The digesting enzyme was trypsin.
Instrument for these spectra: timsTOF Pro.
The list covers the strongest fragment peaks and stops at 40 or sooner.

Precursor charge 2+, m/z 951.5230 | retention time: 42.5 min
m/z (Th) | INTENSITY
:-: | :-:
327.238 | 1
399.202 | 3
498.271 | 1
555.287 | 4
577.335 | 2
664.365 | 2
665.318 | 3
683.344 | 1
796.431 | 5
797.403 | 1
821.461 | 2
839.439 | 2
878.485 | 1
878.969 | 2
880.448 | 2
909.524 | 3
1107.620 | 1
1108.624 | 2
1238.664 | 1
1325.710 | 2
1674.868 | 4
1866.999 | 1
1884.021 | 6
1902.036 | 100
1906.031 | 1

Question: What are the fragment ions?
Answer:
327.24	b3
399.20	y3
498.27	y4
555.29	y5
577.34	b5
664.37	b6
683.34	y6
796.43	y7
878.97	y16-17^2
880.45	b8
909.52	y8
1238.66	y11
1325.71	y12
1674.87	y15
1902.04	precursor

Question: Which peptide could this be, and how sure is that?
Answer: KVVSYSSELLLQGVHDK (99%)

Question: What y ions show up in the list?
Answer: y3, y4, y5, y6, y7, y8, y11, y12 and y15.

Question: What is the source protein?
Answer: Costars domain-containing protein (BJG266_LOCUS26549, A0A813R2B4, Adineta steineri), residues 62 to 78.

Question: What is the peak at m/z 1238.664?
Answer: Ion y11 is the peak at m/z 1238.664: the last 11 residues (SELLLQGVHDK), charge 1+.

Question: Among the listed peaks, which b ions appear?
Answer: b3, b5, b6 and b8.